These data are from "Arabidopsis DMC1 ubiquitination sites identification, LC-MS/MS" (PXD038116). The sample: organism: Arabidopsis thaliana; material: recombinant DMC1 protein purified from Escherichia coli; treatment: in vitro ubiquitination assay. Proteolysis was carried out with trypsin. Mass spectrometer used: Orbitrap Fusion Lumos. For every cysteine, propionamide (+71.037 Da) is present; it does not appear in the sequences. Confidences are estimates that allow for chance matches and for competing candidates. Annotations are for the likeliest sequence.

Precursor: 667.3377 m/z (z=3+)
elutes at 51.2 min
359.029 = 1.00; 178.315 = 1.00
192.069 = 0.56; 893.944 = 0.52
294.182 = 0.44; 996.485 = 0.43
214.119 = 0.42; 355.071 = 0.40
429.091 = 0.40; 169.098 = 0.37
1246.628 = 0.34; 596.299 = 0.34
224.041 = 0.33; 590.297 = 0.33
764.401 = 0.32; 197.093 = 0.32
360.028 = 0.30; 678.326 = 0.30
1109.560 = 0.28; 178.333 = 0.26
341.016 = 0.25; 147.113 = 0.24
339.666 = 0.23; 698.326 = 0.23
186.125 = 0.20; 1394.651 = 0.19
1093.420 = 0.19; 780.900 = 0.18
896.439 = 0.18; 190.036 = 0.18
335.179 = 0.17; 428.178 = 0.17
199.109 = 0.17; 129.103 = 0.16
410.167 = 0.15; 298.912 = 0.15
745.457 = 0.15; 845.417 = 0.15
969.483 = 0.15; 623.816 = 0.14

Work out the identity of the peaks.
147.113: y(1)+ +K, 294.182: y(2)+ +F, 764.401: y(7)+, 996.485: y(9)+ +TM, 1109.560: y(10)+ +L, 1246.628: y(11)+ +H, 623.816: y(11)++, 780.900: y(14)++ +NSI, 845.417: y(15)++ +E, 893.944: y(16)++ +P, 596.299: y(16)+++, 214.119: b(2)+ +VN, 129.103: y(1)-H2O+, 197.093: b(2)-NH3+, 186.125: a(2)+, 428.178: int. PENS, 678.326: int. PENSIH

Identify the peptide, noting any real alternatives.
VNPENSIHLTMAGNEVFK, almost certain